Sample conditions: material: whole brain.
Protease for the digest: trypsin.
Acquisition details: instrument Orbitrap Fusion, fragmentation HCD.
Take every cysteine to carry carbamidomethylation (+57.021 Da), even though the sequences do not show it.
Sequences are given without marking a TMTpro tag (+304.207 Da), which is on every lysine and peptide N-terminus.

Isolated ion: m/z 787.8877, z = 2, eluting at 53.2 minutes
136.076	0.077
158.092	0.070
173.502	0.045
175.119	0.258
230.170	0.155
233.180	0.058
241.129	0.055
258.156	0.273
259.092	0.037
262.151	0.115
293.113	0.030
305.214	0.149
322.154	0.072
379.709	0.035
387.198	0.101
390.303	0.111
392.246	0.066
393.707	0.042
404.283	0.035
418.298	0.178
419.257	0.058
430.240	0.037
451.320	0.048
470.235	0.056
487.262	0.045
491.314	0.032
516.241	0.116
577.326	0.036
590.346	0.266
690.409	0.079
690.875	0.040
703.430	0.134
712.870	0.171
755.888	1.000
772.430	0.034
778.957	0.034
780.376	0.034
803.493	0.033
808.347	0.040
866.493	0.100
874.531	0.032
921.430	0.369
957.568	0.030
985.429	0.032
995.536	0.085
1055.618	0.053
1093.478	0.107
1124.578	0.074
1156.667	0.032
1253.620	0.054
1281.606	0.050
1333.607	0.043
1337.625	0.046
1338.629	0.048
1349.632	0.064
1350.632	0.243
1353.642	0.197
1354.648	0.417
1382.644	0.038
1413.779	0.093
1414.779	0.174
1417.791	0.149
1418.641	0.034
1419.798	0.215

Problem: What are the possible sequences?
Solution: LGDLYEEEM[Oxidation]R 0.99

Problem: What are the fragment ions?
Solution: [(175.119, "y(1)"), (322.154, "y(2)"), (985.429, "y(7)"), (418.298, "b(1)"), (590.346, "b(3)"), (703.430, "b(4)"), (866.493, "b(5)"), (995.536, "b(6)"), (1124.578, "b(7)"), (1253.620, "b(8)"), (158.092, "y(1)-NH3"), (258.156, "y(2)-CH4SO"), (387.198, "y(3)-CH4SO"), (516.241, "y(4)-CH4SO"), (808.347, "y(6)-CH4SO"), (921.430, "y(7)-CH4SO"), (1093.478, "y(9)-CH4SO"), (1382.644, "b(9)-H2O"), (390.303, "a(1)"), (755.888, "precursor-CH4SO(2+)"), (136.076, "imm. Y"), (305.214, "intact tag")]